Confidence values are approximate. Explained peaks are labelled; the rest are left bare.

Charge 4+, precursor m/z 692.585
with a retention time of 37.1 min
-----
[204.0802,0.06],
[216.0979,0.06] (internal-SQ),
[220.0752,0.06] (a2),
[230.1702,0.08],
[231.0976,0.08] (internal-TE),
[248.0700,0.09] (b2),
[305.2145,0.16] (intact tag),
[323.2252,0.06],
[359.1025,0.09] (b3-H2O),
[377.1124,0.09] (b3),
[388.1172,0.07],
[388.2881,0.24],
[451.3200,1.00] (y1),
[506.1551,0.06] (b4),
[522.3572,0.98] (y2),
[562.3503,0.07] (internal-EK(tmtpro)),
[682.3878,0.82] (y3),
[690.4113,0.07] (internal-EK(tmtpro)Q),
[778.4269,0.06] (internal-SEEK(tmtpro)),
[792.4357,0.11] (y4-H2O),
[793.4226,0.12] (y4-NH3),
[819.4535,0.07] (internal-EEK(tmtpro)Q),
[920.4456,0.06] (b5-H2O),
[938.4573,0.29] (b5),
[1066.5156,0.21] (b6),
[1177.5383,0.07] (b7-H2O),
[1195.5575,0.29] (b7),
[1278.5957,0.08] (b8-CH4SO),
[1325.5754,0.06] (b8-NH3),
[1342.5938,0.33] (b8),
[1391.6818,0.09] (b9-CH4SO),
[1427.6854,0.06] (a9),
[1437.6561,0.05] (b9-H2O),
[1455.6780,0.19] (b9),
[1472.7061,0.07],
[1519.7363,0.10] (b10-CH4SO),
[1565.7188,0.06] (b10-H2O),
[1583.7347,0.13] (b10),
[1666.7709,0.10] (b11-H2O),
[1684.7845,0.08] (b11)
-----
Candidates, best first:
- C(cam)SEEK(tmtpro)QEM(ox)LQTEGSQC(cam)AK(tmtpro) (99%)
Modifications: carbamidomethylation on C1, a TMTpro tag on K5, oxidation on M8, carbamidomethylation on C16 and a TMTpro tag on K18; Organism: Rattus norvegicus; Residues the ladder does not order: C1-S2, E12-Q15

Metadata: Species of origin: Rattus norvegicus. Conditions of this sample: material: hippocampus; time: young adult (8 weeks old at start); tmt mix: ethanol gavage and water gavage rats; fraction: 9. The protein sample was treated with trypsin for digestion. Measured on Q Exactive HF.